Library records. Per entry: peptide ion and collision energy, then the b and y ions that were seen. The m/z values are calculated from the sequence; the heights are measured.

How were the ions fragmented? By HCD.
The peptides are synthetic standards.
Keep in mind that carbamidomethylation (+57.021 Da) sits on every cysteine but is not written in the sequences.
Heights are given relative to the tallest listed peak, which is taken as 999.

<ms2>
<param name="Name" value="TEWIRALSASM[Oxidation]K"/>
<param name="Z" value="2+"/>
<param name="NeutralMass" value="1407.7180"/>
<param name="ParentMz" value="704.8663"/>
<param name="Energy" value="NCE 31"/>
<mzs>147.113 231.098 294.148 381.180 417.177 452.217 539.249 589.821 654.342 686.362 757.399 870.483 879.472 957.515 992.556 1028.552 1115.584 1178.635 1262.620</mzs>
<intensities>999 768 538 384 461 154 461 768 77 307 77 845 154 461 154 999 922 154 384</intensities>
<ion>"y1" "b2" "y2" "y3" "b3" "y4" "y5" "y10++" "y11++" "b5" "b6" "b7" "y8" "b8" "y9" "b9" "b10" "y10" "b11"</ion>
</ms2>

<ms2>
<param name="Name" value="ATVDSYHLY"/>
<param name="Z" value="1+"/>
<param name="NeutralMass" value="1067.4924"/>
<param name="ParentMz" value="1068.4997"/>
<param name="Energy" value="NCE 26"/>
<mzs>432.224 474.219 595.287 637.283 682.320 774.342 797.346 887.426 896.415</mzs>
<intensities>579 40 110 50 140 889 70 999 40</intensities>
<ion>"y3" "b5" "y4" "b6" "y5" "b7" "y6" "b8" "y7"</ion>
</ms2>

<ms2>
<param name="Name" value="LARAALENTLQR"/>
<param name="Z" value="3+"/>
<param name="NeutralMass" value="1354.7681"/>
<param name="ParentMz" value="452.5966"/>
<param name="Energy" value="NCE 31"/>
<mzs>175.119 185.128 208.634 242.156 259.158 298.698 303.178 341.230 363.219 412.267 416.262 420.240 470.764 483.304 517.309 586.331 596.388 621.849 631.352 725.430 760.395 839.473 940.521</mzs>
<intensities>460 110 40 100 50 50 709 60 30 60 779 50 40 999 549 320 939 100 699 519 170 230 50</intensities>
<ion>"y1" "b2" "y3++" "b5++" "y4++" "b6++" "y2" "b3" "b7++" "b4" "y3" "b8++" "b9++" "b5" "y4" "y10++" "b6" "y11++" "y5" "b7" "y6" "b8" "b9"</ion>
</ms2>

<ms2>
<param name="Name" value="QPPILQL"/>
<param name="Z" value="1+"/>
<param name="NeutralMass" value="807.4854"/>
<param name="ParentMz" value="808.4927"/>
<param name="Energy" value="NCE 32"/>
<mzs>226.119 260.160 323.171 373.245 436.255 549.340 583.381 677.398 680.434</mzs>
<intensities>149 404 128 446 85 234 999 446 765</intensities>
<ion>"b2" "y2" "b3" "y3" "b4" "b5" "y5" "b6" "y6"</ion>
</ms2>

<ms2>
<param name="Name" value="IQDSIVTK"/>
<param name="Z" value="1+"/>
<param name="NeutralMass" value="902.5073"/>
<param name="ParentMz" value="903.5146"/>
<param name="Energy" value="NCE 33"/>
<mzs>147.113 242.150 248.160 347.229 357.177 444.209 460.313 547.345 557.293 656.361 662.372 790.430</mzs>
<intensities>150 709 350 609 390 999 190 250 220 50 280 70</intensities>
<ion>"y1" "b2" "y2" "y3" "b3" "b4" "y4" "y5" "b5" "b6" "y6" "y7"</ion>
</ms2>

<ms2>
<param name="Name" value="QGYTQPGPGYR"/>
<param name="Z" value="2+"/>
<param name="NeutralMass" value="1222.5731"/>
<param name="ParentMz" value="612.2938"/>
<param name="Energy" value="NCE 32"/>
<mzs>175.119 186.087 323.669 338.182 349.151 450.198 492.257 549.278 646.331 774.389 875.437 1038.500 1095.522</mzs>
<intensities>40 60 20 10 90 30 60 80 999 110 210 90 70</intensities>
<ion>"y1" "b2" "y6++" "y2" "b3" "b4" "y4" "y5" "y6" "y7" "y8" "y9" "y10"</ion>
</ms2>

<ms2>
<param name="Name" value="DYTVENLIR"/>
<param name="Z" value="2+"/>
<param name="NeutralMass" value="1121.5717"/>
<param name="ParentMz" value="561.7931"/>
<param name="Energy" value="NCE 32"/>
<mzs>175.119 279.098 288.203 380.145 401.287 515.330 644.373 743.441 844.489</mzs>
<intensities>200 320 90 160 50 280 929 639 999</intensities>
<ion>"y1" "b2" "y2" "b3" "y3" "y4" "y5" "y6" "y7"</ion>
</ms2>

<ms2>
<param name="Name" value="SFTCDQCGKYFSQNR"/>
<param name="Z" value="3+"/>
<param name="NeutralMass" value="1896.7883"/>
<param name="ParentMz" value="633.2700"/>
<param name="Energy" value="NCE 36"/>
<mzs>175.119 235.108 289.162 336.155 417.220 471.743 500.254 504.252 580.269 644.299 651.321 701.812 781.827 814.384 832.351 942.479 999.501 1159.531 1287.590 1402.617</mzs>
<intensities>150 330 100 50 130 10 40 629 130 100 729 240 350 999 310 130 470 310 70 70</intensities>
<ion>"y1" "b2" "y2" "b3" "y3" "y7++" "y8++" "y4" "y9++" "y10++" "y5" "y11++" "y12++" "y6" "y13++" "y7" "y8" "y9" "y10" "y11"</ion>
</ms2>

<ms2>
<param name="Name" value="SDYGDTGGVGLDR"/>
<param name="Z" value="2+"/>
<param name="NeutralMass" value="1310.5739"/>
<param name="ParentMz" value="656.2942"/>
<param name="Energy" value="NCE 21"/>
<mzs>175.119 203.066 290.146 366.130 403.230 423.151 460.251 538.178 555.265 559.320 612.778 616.341 639.226 673.363 696.247 753.269 774.410 852.337 889.437 909.358 946.459 1022.443 1109.522 1137.469</mzs>
<intensities>40 110 90 170 40 90 360 160 999 70 40 160 180 440 60 40 340 130 170 20 480 30 110 10</intensities>
<ion>"y1" "b2" "y2" "b3" "y3" "b4" "y4" "b5" "y11++" "y5" "y12++" "y6" "b6" "y7" "b7" "b8" "y8" "b9" "y9" "b10" "y10" "b11" "y11" "b12"</ion>
</ms2>

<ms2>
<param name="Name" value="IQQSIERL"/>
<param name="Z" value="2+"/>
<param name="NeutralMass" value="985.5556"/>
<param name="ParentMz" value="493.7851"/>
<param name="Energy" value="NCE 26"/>
<mzs>242.150 288.203 370.208 373.214 417.246 428.238 437.243 457.241 530.330 617.362 745.420 873.479</mzs>
<intensities>370 40 60 20 90 160 110 10 60 300 999 100</intensities>
<ion>"b2" "y2" "b3" "y6++" "y3" "b7++" "y7++" "b4" "y4" "y5" "y6" "y7"</ion>
</ms2>

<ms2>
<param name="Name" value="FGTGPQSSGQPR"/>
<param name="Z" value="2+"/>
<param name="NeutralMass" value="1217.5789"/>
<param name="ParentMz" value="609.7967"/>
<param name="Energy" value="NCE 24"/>
<mzs>175.119 205.097 272.172 306.145 363.166 400.230 428.717 457.228 507.752 536.263 544.284 588.278 631.316 675.310 759.374 762.342 856.427 913.449 947.422 1014.496 1071.518</mzs>
<intensities>30 130 579 190 180 60 639 569 999 300 390 130 599 50 100 30 659 450 160 60 40</intensities>
<ion>"y1" "b2" "y2" "b3" "b4" "y3" "y8++" "y9++" "y10++" "y11++" "y5" "b6" "y6" "b7" "y7" "b8" "y8" "y9" "b10" "y10" "y11"</ion>
</ms2>

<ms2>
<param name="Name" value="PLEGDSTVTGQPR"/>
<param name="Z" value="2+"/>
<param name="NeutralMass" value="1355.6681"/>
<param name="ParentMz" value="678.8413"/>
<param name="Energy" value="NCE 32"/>
<mzs>175.119 211.144 272.172 329.188 340.187 397.208 400.230 457.252 512.235 558.299 599.267 630.315 657.368 700.315 758.416 845.448 960.474 1017.496 1146.539 1259.623</mzs>
<intensities>30 440 140 10 170 40 10 130 130 250 10 20 160 20 160 410 150 589 999 230</intensities>
<ion>"y1" "b2" "y2" "y6++" "b3" "b4" "y3" "y4" "b5" "y5" "b6" "y12++" "y6" "b7" "y7" "y8" "y9" "y10" "y11" "y12"</ion>
</ms2>